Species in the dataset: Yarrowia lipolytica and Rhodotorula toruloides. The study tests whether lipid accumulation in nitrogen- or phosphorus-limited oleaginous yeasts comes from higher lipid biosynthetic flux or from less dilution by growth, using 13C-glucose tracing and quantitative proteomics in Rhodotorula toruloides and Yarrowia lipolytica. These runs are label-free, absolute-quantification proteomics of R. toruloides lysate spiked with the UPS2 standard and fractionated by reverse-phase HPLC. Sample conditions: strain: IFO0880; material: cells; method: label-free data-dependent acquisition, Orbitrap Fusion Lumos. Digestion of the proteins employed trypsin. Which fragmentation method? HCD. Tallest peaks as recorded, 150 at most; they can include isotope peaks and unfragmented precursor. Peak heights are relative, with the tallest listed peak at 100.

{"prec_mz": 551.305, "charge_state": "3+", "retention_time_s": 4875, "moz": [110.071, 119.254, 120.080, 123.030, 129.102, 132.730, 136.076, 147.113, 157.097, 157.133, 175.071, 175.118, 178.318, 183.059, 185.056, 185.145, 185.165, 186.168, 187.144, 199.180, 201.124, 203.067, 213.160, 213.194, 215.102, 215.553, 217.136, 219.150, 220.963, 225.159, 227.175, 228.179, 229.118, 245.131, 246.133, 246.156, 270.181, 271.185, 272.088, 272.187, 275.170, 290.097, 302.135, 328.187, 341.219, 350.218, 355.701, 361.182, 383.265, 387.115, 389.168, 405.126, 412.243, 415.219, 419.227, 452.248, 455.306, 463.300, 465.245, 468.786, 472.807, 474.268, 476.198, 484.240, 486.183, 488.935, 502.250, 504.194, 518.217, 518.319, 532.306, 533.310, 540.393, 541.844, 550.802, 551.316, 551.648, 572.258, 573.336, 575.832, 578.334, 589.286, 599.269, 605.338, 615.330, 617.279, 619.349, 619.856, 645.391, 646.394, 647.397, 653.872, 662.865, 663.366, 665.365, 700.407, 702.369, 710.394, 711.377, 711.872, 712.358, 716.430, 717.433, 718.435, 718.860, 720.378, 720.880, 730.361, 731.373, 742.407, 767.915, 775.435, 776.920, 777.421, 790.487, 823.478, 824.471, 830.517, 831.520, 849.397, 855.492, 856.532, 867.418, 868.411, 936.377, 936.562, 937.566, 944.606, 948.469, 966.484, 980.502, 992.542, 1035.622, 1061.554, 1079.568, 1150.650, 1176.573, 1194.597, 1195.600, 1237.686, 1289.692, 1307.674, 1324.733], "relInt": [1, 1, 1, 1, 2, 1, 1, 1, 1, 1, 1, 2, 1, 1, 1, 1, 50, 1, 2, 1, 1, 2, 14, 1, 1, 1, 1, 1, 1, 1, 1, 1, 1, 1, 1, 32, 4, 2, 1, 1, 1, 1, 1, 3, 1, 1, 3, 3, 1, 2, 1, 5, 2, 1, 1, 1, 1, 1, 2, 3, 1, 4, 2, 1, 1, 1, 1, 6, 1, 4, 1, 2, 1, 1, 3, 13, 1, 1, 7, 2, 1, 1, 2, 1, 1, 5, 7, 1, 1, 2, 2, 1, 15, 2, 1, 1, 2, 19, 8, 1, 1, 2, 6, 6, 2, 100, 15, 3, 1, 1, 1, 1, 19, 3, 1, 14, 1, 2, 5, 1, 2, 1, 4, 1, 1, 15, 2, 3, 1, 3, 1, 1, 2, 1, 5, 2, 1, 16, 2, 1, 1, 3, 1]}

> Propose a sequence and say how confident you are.
1. VIDSSDVLLHVLDAR [99%]

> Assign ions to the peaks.
- imm(H), 110.071
- int. SS, 175.071
- y1, 175.118
- int. DS-H2O, 185.056
- a2, 185.165
- a2 iso1, 186.168
- int. LL-CO, 199.180
- int. ID-CO, 201.124
- int. DS, 203.067
- b2, 213.160
- int. DV, 215.102
- int. LL, 227.175
- int. ID, 229.118
- y2, 246.156
- int. DSS-H2O, 272.088
- int. DSS, 290.097
- int. SDV, 302.135
- b3, 328.187
- int. LHV, 350.218
- y6^2, 355.701
- y3, 361.182
- int. SSDV, 389.168
- int. DSSD, 405.126
- y7^2, 412.243
- b4, 415.219
- int. VLLH, 463.300
- int. HVLD, 465.245
- y8^2, 468.786
- y4, 474.268
- b5-H2O, 484.240
- b5, 502.250
- y9^2, 518.319
- y5, 573.336
- y10^2, 575.832
- a6, 589.286
- b6-H2O, 599.269
- b6, 617.279
- y11^2, 619.349
- y11^2 iso1, 619.856
- y12^2, 662.865
- y12^2 iso1, 663.366
- y6, 710.394
- y13-H2O^2, 711.377
- y13^2, 720.378
- y13^2 iso1, 720.880
- y14-H2O^2, 767.915
- y14^2, 776.920
- y14^2 iso1, 777.421
- y7, 823.478
- y8, 936.562
- y8 iso1, 937.566
- y9, 1035.622
- b10-H2O, 1061.554
- b10, 1079.568
- y10, 1150.650
- y11, 1237.686
- y12, 1324.733
Probably mixed in: GVLLALLNSAK (2+), giving y1 147.113, b2 157.097, b3 270.181, b4 383.265, y4 419.227, y5 532.306, y6 645.391, y7 716.430